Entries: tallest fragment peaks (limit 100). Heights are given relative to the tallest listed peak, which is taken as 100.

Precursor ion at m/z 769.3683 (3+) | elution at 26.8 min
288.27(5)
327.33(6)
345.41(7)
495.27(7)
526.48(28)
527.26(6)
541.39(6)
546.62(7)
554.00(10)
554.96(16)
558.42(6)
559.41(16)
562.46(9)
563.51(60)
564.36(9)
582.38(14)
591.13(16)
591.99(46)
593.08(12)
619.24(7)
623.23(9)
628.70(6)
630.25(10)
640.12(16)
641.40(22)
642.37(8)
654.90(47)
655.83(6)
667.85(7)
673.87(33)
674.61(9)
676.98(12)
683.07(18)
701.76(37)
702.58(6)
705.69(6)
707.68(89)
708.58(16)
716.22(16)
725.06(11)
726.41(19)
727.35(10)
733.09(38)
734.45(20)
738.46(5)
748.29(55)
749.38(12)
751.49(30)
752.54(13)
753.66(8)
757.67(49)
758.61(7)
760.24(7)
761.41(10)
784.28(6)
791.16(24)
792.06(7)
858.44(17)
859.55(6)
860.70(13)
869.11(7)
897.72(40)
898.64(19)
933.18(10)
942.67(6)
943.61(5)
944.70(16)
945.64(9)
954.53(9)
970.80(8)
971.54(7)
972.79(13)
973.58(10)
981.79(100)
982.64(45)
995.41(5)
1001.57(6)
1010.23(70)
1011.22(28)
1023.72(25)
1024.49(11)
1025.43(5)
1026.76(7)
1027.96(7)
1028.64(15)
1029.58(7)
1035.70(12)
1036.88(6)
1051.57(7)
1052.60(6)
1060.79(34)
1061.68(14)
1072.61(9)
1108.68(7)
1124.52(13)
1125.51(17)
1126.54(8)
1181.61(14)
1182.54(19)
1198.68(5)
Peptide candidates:
1) GETGDIGPMGLPGRDGIPGSPGDPG [probable, 90%]
Modified residues: none
Theoretical neutral mass: 2305.0645 Da
Error: +8.1 ppm
Neutral mass: 2305.083 Da
Cleavage: one end was not made by the enzyme
Order taken from the database: G1-E2, T3-G7, P8-M9, G10-L11, R14-S20, P21-G25
Fragment ions: {"b12++": 563.51, "b13++": 591.99, "b7": 630.25, "y14++": 640.12, "y16++": 725.06, "b9": 858.44, "b9 iso1": 859.55, "b20++": 933.18, "y21++ or b21++": 981.79, "y22++ or b22++": 1010.23, "b11": 1028.64, "b11 iso1": 1029.58, "y23++": 1060.79, "y12": 1124.52, "b12": 1125.51, "b12 iso1": 1126.54, "y13": 1181.61, "b13": 1182.54}

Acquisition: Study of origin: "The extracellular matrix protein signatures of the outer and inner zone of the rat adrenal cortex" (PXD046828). Organism: Rattus norvegicus. Protein digestion was performed with trypsin. MS2 spectra: CID, acquired on LTQ Orbitrap Velos. Low-resolution MS/MS; allow 0.5 m/z on fragment masses.